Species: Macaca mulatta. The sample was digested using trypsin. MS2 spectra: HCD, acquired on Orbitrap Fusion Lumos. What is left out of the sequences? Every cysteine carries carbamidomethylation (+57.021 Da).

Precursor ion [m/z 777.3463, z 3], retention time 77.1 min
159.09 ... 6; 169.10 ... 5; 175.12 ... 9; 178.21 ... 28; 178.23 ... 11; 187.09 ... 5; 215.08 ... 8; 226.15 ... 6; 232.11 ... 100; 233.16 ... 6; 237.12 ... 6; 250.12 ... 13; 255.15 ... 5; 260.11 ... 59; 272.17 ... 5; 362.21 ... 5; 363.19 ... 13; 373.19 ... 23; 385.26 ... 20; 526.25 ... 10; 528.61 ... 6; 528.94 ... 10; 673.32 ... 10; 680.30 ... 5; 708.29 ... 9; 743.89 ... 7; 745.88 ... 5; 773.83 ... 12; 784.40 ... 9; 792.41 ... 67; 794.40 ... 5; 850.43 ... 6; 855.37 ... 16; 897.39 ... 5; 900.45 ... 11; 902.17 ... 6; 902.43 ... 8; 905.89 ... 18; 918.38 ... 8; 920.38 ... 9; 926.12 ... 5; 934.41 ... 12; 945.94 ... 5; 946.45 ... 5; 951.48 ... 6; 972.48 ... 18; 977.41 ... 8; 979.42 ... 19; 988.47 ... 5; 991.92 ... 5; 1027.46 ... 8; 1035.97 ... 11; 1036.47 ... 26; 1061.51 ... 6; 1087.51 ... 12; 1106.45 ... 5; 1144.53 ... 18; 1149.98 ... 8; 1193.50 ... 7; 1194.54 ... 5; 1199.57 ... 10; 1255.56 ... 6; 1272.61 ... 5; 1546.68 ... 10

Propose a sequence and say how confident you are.
#1 CVLFTYGGCQGN(deam)GNKFYSEK: confident, 99%

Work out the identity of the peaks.
y3 363.19
y4 526.25
y5 673.32
y8 972.48
y9 1087.51
y10 1144.53
y14 1546.68
y14++ 773.83
y15++ 855.37
y16++ 905.89
y17++ 979.42
y18++ 1035.97
b2 260.11
b3 373.19
y6-NH3 784.40
y11-NH3 1255.56
y12-NH3++ 708.29
y18-NH3++ 1027.46
a2 232.11
int LFT 362.21
y18++ M+1 1036.47

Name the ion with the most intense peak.
It is a2 at m/z 232.11: the first 2 residues (CV), charge 1+, minus CO.

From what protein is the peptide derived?
Protein AMBP (AMBP, A0A5F8A822), residues 312 to 331; number of other genes with the same peptide: 1.